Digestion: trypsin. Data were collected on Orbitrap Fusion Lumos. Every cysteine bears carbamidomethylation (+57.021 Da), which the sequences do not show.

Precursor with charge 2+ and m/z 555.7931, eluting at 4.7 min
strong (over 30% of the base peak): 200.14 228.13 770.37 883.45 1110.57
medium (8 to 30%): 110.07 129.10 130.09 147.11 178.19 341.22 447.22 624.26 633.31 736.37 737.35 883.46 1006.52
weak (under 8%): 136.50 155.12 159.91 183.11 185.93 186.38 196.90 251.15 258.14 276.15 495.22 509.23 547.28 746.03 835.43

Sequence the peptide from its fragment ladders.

The neutral mass is 1109.572 Da for the 2+ precursor at m/z 555.7931.

The y-ion series, read from the C-terminus, with a start of 19.018 (water plus a proton):
y1 147.11: +128.09 = K
y2 276.15: +129.04 = E
y 633.31: +357.16 = an open gap
y 770.37: +137.06 = H
y 883.46: +113.09 = L/I
From the last y ion to the intact peptide (MH+): 227.12 = a mass that would fit A + R, or L/I + N, or Q + V

b-ion series, N-terminus onward, starting at 1.007 (a proton):
b2 228.13: +227.12 = a mass that would fit A + R, or L/I + N, or Q + V
b3 341.22: +113.09 = L/I
b 736.37: +395.15 = an open gap
b 835.43: +99.06 = V
Delta (MH+ - H2O - last b): 257.14 = a mass that would fit E + K, or R + T

Joining the ladders at b 736.37 and y 633.31: 258.09 = perhaps E + E

Partial sequence: [gap 227.12]LH[gap 258.09]VEK. Each L may be isoleucine.

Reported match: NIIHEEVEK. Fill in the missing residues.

227.12 = NI (calculated 227.127)
258.09 = EE (calculated 258.085)
Whole peptide: calculated 1109.572 Da, measured 1109.572.

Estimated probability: 99%
Identified fragments: 147.11 [y1+], 276.15 [y2+], 633.31 [y5+], 770.37 [y6+], 883.46 [y7+], 228.13 [b2+], 341.22 [b3+], 736.37 [b6+], 835.43 [b7+], 129.10 [y1-H2O+], 130.09 [y1-NH3+], 258.14 [y2-H2O+], 200.14 [a2+], 547.28 [prec-NH3++], 1110.57 [prec+], 251.15 [int. IH], 495.22 [int. HEEV], 509.23 [int. IHEE], 110.07 [imm(H)]